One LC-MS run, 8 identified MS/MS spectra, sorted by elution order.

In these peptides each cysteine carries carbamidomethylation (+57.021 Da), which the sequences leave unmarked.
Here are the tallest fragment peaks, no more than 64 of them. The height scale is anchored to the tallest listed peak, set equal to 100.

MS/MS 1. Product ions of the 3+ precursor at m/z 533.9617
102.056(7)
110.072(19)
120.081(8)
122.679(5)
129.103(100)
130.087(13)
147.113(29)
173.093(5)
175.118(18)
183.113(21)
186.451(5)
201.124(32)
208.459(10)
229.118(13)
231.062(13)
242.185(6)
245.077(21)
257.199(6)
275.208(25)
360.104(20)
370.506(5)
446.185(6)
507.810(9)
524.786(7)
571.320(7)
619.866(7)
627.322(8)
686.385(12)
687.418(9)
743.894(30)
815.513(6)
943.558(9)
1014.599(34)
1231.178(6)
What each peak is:
mz,ion
102.056,imm(E)
129.103,y1-H2O
130.087,y1-NH3
147.113,y1
201.124,a2
229.118,b2
231.062,int DD
242.185,int LK
245.077,int DE
257.199,y2-H2O
275.208,y2
360.104,int DDE
507.810,y9++
619.866,y11-H2O++
686.385,y12++
687.418,y6
743.894,y13++
815.513,y7
943.558,y8
1014.599,y9
Leading candidate: LDDEIAQKNNALKK - very strong
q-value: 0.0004; Protein's organism: Homo sapiens

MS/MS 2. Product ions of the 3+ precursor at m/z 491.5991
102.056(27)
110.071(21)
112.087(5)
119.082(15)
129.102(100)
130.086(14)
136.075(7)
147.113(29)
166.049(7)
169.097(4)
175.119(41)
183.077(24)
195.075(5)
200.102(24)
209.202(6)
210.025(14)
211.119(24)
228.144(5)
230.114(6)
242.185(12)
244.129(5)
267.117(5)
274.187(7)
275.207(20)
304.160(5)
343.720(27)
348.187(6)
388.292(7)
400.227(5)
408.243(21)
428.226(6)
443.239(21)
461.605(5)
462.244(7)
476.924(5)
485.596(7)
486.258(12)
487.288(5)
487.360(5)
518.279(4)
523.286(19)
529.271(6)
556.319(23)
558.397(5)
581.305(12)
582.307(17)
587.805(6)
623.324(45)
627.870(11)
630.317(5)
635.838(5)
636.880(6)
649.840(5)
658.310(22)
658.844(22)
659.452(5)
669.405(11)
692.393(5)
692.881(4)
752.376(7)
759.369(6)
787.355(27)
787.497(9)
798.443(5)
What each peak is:
mz,ion
102.056,imm(E)
112.087,imm(R-NH3)
175.119,y1
211.119,b2-NH3
228.144,b2
304.160,y2
343.720,y5++
400.227,a4
408.243,y6++
428.226,b4
443.239,y3-NH3
485.596,precursor-H2O+++
523.286,y8++
529.271,b5
556.319,y4-NH3
587.805,y9++
623.324,y10++
630.317,a6
649.840,b11++
658.310,b6
669.405,y5-NH3
787.355,b7
798.443,y6-NH3
Leading candidate: ARAETEELIRER - very strong
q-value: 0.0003; Protein's organism: Homo sapiens

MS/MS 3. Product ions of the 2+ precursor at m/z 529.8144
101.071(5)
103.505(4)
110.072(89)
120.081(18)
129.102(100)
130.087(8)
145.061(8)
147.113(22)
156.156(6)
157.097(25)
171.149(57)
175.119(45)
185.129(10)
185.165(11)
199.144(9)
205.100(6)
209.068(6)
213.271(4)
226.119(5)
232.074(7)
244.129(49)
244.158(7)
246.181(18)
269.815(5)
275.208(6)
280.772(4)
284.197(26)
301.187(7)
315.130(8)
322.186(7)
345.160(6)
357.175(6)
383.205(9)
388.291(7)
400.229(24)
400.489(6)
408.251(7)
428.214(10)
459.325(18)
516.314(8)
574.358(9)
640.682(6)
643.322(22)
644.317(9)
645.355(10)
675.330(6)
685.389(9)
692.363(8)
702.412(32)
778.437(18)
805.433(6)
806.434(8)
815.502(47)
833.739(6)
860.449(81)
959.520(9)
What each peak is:
mz,ion
101.071,imm(Q)
129.102,y1-H2O
130.087,y1-NH3
145.061,b2
147.113,y1
226.119,b3-H2O
244.129,b3
275.208,y2
315.130,int QDA
357.175,int IQD
388.291,y3
408.251,y7++
428.214,int IQDA
459.325,y4
574.358,y5
685.389,y6-NH3
702.412,y6
815.502,y7
Leading candidate: SGVIQDALKK - very strong
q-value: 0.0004; Protein's organism: Homo sapiens
Looks chimeric with: VVSQEEIVR (2+, m/z 529.80): y1 175.119, b2 199.144, y4 516.314, y5 645.355, y7 860.449, y8 959.520

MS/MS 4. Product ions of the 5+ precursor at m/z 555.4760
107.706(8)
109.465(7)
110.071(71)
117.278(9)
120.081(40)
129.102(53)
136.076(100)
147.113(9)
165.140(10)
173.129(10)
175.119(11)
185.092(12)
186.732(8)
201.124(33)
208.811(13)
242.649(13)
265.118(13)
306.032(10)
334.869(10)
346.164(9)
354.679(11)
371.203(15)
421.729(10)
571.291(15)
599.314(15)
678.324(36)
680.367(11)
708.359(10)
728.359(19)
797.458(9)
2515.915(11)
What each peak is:
mz,ion
110.071,imm(H)
129.102,y1-H2O
136.076,imm(Y)
147.113,y1
173.129,int SL-CO
185.092,int PS
201.124,int SL
242.649,y4++
346.164,b6-NH3++
354.679,b6++
371.203,y3
571.291,b5
599.314,y5
708.359,b6
728.359,y6
Leading candidate: KMDPVHYPSLADKYESALEDLHSK - strong
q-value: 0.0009; Protein's organism: Homo sapiens

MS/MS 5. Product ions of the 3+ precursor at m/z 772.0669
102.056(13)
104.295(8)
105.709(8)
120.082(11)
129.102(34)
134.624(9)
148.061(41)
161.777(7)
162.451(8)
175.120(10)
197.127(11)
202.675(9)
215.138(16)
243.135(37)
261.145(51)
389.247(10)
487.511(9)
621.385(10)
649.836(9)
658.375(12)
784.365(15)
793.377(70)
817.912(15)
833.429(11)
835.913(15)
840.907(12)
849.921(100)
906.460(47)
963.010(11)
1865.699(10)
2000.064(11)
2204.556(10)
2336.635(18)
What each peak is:
mz,ion
102.056,imm(E)
148.061,y1
197.127,int TL-H2O
215.138,int TL
243.135,y2-H2O
261.145,y2
649.836,b11++
784.365,b14-H2O++
793.377,b14++
840.907,b15-H2O++
849.921,b15++
906.460,b16++
963.010,b17++
Leading candidate: KVHVTKDM(+15.99)TLEGDDLILEIE - strong
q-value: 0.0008; Protein's organism: Homo sapiens

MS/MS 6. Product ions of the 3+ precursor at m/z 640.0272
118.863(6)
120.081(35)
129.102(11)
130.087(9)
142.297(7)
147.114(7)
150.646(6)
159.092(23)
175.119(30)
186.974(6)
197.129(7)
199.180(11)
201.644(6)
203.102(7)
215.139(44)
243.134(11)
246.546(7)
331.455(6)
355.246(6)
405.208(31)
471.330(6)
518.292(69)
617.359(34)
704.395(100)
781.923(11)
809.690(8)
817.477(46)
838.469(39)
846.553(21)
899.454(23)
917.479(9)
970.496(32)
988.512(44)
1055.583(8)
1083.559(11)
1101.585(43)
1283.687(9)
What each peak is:
mz,ion
120.081,imm(F)
175.119,y1
215.139,a2
243.134,b2
405.208,y3
518.292,y4
617.359,y5
704.395,y6
781.923,y13++
817.477,y7
838.469,y14++
899.454,b7-H2O
917.479,b7
970.496,b8-H2O
988.512,b8
1101.585,b9
1283.687,b11-H2O
Leading candidate: ELLFREEALLSVLTER - very strong
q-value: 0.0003; Protein's organism: Homo sapiens

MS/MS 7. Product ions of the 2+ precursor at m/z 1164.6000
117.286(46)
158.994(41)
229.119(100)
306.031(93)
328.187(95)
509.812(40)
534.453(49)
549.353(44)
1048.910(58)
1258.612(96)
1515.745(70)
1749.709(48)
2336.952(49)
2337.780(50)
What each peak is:
mz,ion
229.119,b2
328.187,b3
549.353,y4
1258.612,y10
1515.745,y13
Leading candidate: DLVLSGDLGSLYAMTQDKVFR - strong
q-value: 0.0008; Protein's organism: Homo sapiens

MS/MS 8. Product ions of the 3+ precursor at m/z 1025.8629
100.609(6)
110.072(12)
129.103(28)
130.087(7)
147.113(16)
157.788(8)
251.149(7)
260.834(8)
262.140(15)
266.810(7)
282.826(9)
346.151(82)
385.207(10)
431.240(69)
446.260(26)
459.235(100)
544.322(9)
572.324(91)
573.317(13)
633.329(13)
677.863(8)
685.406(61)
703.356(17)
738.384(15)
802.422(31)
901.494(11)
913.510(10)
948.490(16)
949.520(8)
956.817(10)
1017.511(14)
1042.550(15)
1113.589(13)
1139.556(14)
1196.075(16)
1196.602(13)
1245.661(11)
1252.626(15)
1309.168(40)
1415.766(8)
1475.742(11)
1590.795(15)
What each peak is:
mz,ion
110.072,imm(H)
129.103,y1-H2O
130.087,y1-NH3
147.113,y1
251.149,int HI
262.140,y2
346.151,b3
431.240,a4
446.260,y4
459.235,b4
544.322,a5
572.324,b5
677.863,b13-H2O++
685.406,b6
703.356,y6
738.384,y13++
802.422,y7
901.494,y8
913.510,b8
1017.511,y19++
1042.550,b9
1113.589,b10
1139.556,y21++
1196.075,y22++
1245.661,y11
1252.626,y23++
1309.168,y24++
1475.742,y13
1590.795,y14
Leading candidate: (-17.03)-QPHILLLDEATSALDTESEKVVQEALDK - very strong
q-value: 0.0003; Protein's organism: Homo sapiens

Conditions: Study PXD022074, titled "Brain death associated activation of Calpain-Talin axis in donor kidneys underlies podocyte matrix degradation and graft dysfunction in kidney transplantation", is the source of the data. Sample origin: Homo sapiens. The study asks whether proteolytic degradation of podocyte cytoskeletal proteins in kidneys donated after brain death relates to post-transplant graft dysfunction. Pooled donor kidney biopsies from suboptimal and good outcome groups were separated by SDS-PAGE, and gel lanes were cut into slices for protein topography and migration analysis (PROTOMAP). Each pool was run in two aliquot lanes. Experimental condition: run type: fraction series; material: kidney cortex biopsy, pooled; fraction: gel slice 06. The proteins were cleaved with trypsin. For these measurements the instrument was Q Exactive HF.